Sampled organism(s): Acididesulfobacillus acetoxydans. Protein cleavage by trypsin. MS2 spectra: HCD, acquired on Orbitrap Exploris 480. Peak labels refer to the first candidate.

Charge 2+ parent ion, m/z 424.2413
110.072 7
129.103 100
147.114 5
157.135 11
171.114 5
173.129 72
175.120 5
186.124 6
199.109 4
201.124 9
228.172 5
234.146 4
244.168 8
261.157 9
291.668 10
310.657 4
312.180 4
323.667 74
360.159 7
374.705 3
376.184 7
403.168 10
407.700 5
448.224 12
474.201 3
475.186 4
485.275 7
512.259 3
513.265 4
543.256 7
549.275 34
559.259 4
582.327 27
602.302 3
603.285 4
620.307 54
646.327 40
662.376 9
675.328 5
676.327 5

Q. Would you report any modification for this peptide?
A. No, none to report.

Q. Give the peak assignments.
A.
y1: 147.11
y2: 261.16
y3: 376.18
y5: 620.31
y5^2: 310.66
y6^2: 374.71
b2: 228.17
y1-H2O: 129.10
y5-H2O: 602.30
y5-NH3: 603.29

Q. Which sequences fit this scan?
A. VKPFDNK [very high]

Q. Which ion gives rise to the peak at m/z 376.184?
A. m/z 376.184 is labelled y3, which refers to the last 3 residues (DNK), charge 1+.

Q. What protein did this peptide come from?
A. Heme-binding protein A (DEACI_0294, A0A8S0W1P5), residues 335 to 341.